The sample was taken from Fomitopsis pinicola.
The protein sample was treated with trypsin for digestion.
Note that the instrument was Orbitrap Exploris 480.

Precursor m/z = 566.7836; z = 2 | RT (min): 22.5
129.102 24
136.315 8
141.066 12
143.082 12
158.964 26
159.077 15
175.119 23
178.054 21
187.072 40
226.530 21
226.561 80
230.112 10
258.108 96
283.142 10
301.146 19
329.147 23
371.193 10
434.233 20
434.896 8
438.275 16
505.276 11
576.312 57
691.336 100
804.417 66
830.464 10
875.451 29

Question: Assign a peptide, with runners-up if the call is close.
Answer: ADAALDAASTAR 99%

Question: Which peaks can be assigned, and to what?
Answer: [(143.082, "internal AA"), (159.077, "a2"), (175.119, "y1"), (187.072, "b2"), (230.112, "a3"), (258.108, "b3"), (329.147, "b4"), (371.193, "internal DAAL"), (434.233, "y4"), (505.276, "y5"), (576.312, "y6"), (691.336, "y7"), (804.417, "y8"), (875.451, "y9")]

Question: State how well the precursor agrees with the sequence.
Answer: Computed m/z 566.7833, giving +0.6 ppm error.

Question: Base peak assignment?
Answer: The annotation at m/z 691.336 is y7, which stands for the last 7 residues (DAASTAR), charge 1+.

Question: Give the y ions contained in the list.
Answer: y1, y4, y5, y6, y7, y8 and y9.

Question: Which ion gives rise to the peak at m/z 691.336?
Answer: The signal at m/z 691.336 is annotated y7: the last 7 residues (DAASTAR), charge 1+.